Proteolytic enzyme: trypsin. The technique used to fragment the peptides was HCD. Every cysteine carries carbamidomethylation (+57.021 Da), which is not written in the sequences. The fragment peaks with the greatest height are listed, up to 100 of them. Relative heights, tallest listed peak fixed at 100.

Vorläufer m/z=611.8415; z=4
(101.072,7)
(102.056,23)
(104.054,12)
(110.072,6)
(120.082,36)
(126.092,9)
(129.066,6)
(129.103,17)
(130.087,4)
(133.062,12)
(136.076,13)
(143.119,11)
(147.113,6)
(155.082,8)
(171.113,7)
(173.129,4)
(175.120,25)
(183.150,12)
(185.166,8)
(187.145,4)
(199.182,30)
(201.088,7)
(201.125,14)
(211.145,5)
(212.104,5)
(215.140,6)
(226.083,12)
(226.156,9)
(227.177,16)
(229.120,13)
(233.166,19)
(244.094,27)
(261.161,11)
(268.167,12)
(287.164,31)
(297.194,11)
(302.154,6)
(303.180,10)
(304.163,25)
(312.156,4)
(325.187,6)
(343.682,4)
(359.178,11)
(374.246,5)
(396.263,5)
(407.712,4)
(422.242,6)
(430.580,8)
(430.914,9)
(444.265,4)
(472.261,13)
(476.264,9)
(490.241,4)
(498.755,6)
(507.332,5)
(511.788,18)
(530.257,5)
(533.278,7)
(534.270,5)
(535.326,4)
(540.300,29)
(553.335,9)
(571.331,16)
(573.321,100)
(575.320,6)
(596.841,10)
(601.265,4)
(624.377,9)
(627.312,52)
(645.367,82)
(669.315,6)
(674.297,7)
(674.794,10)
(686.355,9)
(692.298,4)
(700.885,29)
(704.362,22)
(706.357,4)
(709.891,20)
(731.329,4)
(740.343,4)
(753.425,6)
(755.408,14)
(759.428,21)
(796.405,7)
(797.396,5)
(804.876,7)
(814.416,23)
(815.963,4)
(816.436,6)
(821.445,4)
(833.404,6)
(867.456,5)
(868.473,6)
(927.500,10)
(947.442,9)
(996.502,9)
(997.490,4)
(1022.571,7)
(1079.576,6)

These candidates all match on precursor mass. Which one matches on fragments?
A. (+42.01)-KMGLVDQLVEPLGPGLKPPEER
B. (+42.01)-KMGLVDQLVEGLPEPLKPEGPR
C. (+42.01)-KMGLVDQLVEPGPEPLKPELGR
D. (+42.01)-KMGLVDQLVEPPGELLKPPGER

Answer: A

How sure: very strong
Fragment ions: 175.120 (y1); 304.163 (y2); 530.257 (y4); 627.312 (y5); 755.408 (y6); 1022.571 (y9); 511.788 (y9^2); 540.300 (y10^2); 596.841 (y11^2); 645.367 (y12^2); 430.580 (y12^3); 709.891 (y13^2); 759.428 (y14^2); 815.963 (y15^2); 171.113 (b1); 302.154 (b2); 359.178 (b3); 472.261 (b4); 571.331 (b5); 686.355 (b6); 343.682 (b6^2); 814.416 (b7); 407.712 (b7^2); 927.500 (b8); 700.885 (y13-18^2); 796.405 (b7-18); 797.396 (b7-17); 143.119 (a1); 444.265 (a4); 155.082 (int GP); 183.150 (int PL-28); 201.125 (int VE-28); 211.145 (int PL); 212.104 (int GPG); 226.156 (int KP); 229.120 (int VE); 244.094 (int DQ); 268.167 (int PLG); 325.187 (int LGPG); 396.263 (int PGLK); 422.242 (int PLGPG); 535.326 (int PLGPGL); 101.072 (imm Q); 102.056 (imm E); 104.054 (imm M); 430.914 (y12^3 13C)